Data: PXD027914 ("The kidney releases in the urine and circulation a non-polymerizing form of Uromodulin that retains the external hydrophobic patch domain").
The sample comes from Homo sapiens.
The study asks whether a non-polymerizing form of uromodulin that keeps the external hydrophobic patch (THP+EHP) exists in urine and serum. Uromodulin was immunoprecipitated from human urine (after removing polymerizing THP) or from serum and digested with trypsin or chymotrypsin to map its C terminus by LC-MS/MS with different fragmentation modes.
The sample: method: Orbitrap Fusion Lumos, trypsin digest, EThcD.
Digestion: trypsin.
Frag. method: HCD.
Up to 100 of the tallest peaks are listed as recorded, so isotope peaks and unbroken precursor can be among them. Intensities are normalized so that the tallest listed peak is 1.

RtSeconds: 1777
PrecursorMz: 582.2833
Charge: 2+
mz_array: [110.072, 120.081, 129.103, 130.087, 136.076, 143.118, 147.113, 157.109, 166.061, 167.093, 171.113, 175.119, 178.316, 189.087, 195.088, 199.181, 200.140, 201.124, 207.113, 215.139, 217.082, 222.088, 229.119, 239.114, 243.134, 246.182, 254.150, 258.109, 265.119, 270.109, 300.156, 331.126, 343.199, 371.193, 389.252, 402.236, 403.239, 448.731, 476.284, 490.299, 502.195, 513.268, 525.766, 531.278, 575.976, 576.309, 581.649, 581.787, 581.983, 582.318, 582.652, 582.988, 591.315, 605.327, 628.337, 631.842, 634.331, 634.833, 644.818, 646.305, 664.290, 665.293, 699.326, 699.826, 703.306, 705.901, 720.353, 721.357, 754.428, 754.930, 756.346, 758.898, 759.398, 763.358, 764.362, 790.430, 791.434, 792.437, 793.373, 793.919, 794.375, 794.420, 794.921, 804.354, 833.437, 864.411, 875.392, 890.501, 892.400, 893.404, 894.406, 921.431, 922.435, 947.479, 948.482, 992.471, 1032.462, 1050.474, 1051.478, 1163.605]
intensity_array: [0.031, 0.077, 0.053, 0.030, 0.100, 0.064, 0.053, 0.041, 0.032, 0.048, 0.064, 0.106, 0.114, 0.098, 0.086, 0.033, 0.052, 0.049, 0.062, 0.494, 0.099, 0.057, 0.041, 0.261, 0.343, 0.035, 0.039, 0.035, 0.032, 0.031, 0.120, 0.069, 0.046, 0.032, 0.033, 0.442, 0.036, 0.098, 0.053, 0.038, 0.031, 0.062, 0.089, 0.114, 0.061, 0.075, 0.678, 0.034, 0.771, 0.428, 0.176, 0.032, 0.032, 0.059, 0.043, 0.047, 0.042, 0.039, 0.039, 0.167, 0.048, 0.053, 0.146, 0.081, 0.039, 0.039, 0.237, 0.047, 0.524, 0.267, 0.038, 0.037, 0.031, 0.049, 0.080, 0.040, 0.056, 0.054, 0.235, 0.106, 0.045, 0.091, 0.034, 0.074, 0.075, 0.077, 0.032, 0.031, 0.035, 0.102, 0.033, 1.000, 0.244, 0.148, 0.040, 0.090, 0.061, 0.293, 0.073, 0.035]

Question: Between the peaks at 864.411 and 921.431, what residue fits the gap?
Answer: Spacing 57.020 -> glycine (G), residue mass 57.021.

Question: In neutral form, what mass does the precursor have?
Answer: The neutral mass is 1162.552 Da, from (m/z − 1.00728) × 2.

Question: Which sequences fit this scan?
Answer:
* IEGAFDEPGTK 99%

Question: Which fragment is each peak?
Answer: 921.431 [y9]; 215.139 [a2]; 402.236 [y4]; 243.134 [b2]; 1050.474 [y10]; 922.435 [y9 iso1]; 793.373 [y7]; 646.305 [y6]; 300.156 [b3]; 531.278 [y5]; 864.411 [y8]; 120.081 [imm. F]; 1051.478 [y10 iso1]; 513.268 [y5-H2O]; 1032.462 [y10-H2O]; 129.103 [y1-H2O]; 147.113 [y1]; 343.199 [a4]; 794.375 [y7 iso1]; 403.239 [y4 iso1]; 258.109 [internal-EGA]; 371.193 [b4]; 130.087 [y1-NH3]

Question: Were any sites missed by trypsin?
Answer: No missed cleavages.

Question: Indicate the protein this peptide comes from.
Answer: Beta-Ala-His dipeptidase (CNDP1, Q96KN2), residues 352 to 362.

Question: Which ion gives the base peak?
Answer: That's y9 at m/z 921.431, in other words the last 9 residues (GAFDEPGTK), charge 1+.

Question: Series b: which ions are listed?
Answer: b2, b3 and b4.